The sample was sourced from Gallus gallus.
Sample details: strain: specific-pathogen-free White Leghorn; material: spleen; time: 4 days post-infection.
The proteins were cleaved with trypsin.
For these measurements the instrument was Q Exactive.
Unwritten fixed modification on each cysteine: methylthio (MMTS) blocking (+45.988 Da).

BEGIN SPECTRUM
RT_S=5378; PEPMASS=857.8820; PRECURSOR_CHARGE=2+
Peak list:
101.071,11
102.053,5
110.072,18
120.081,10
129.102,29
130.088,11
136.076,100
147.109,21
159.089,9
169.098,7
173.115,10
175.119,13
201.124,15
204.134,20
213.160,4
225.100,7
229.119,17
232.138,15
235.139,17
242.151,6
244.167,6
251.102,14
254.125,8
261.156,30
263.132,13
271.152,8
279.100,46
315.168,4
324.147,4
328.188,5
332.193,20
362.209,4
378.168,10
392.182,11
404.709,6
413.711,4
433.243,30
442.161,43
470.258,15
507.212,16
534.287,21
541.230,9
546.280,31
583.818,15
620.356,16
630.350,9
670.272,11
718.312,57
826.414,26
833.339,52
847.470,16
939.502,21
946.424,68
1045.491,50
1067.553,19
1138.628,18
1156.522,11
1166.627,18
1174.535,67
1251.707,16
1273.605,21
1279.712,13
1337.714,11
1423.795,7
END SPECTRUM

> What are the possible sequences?
1) YDYVEVIDGDNAEGR (prob. 99%)

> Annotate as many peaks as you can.
imm(Y): 136.076
y1: 175.119
internal VE-CO: 201.124
internal VI: 213.160
internal VE: 229.119
y2: 232.138
a2: 251.102
b2: 279.100
internal VEV: 328.188
internal DYV: 378.168
internal YVE: 392.182
b3: 442.161
internal DYVE: 507.212
b4: 541.230
b5: 670.272
y7: 718.312
y8: 833.339
y9: 946.424
y10: 1045.491
y11-H2O: 1156.522
y11: 1174.535
y12: 1273.605
Further peaks fit a co-eluting peptide: NRPNSGSLIQVITAGGK (2+), giving y2 204.134, y3 261.156, b2 271.152, y4 332.193, y5 433.243, b8 826.414, b9 939.502, b11 1166.627, b12 1279.712